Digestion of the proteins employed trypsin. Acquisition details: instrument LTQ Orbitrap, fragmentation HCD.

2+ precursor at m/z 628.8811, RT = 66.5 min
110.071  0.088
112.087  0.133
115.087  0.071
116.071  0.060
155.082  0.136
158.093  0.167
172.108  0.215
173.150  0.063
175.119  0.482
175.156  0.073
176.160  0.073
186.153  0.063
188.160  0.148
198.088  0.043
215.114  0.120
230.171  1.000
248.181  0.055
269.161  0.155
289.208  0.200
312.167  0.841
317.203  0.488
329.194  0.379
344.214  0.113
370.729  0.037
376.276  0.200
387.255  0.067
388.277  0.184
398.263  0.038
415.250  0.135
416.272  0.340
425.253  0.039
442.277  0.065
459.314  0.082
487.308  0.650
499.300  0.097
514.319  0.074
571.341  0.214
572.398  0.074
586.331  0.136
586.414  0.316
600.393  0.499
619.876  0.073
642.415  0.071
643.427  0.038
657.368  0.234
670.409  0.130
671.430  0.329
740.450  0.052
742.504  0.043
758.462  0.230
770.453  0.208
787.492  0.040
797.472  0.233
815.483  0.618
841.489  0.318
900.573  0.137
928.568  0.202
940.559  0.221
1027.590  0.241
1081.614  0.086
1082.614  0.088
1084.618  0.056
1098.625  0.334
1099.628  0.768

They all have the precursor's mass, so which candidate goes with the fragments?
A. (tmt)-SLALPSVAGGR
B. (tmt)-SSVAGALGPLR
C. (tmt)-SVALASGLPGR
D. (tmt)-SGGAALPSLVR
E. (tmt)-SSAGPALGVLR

C = (tmt)-SVALASGLPGR. Counting the matched b and y ions gives 3 for A, 5 for B, 17 for C, 4 for D and 3 for E.

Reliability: 0.99
Peak assignments:
112.087 imm(R-NH3)
155.082 PG internal
158.093 y1-NH3
175.119 y1
215.114 y2-NH3
230.171 cleaved tag
289.208 a1
312.167 y3-NH3
317.203 b1
329.194 y3
388.277 a2
398.263 b2-H2O
416.272 b2
425.253 y4-NH3
442.277 y4
459.314 a3
487.308 b3
499.300 y5
572.398 a4
586.331 y6
600.393 b4
619.876 precursor-H2O 2+
657.368 y7
671.430 b5
740.450 b6-H2O
758.462 b6
770.453 y8
787.492 a7
797.472 b7-H2O
815.483 b7
841.489 y9
900.573 a8
928.568 b8
940.559 y10
Likely also present: (tmt)-NAVGVPIK(tmt), charge 2, m/z 628.41; its peaks: y1 376.276, b2 415.250, b3 514.319, b4 571.341, y3 586.414, b5 670.409, y5 742.504